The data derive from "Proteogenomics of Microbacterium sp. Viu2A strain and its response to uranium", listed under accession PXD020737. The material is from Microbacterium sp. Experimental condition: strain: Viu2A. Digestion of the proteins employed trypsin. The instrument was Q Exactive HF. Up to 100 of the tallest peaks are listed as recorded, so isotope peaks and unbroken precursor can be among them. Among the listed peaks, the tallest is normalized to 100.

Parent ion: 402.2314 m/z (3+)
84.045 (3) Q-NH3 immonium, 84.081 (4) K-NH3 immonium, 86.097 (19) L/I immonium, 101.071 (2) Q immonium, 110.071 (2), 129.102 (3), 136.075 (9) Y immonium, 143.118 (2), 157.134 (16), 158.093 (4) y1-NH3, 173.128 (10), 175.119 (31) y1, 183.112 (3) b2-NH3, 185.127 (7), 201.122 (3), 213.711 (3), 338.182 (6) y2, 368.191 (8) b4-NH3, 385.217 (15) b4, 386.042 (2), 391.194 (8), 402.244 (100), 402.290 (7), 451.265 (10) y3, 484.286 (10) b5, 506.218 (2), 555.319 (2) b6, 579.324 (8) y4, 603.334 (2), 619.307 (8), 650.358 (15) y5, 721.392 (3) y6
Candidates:
1) KAGQVAAQLYR [firm, 99%]
Chemical formula: C53H89N17O15; Precursor mass error: -0.0 ppm; Backbone bonds with an ion: 7 of 10; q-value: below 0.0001; Precursor neutral mass: 1203.672 Da; Residues the ladder does not order: K1-Q4